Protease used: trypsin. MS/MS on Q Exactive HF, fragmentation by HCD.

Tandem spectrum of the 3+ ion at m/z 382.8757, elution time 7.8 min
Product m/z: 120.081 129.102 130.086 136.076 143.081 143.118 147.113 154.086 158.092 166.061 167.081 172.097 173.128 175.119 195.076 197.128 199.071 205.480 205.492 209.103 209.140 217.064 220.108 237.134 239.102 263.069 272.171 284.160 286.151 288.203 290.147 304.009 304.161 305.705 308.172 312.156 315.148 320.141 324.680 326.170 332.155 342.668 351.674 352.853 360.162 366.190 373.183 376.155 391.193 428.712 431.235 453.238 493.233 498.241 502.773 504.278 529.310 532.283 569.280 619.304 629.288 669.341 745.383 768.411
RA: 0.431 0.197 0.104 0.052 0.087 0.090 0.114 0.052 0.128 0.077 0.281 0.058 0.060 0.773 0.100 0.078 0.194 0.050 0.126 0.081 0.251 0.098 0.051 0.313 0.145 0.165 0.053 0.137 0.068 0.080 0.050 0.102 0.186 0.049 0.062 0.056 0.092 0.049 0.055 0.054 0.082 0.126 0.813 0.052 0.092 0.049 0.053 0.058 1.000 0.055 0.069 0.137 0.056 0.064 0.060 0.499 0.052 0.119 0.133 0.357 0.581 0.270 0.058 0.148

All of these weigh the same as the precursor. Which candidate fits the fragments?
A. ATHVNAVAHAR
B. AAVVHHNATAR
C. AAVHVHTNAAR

The answer is C. Matching b and y ions: 1 for A, 7 for B and 9 for C.

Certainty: confident, 99%
Ions assigned: 143.081: b2, 158.092: y1-NH3, 175.119: y1, 308.172: b6^2, 326.170: y6-H2O^2, 431.235: y4, 453.238: y8^2, 502.773: y9^2, 532.283: y5, 669.341: y6, 768.411: y7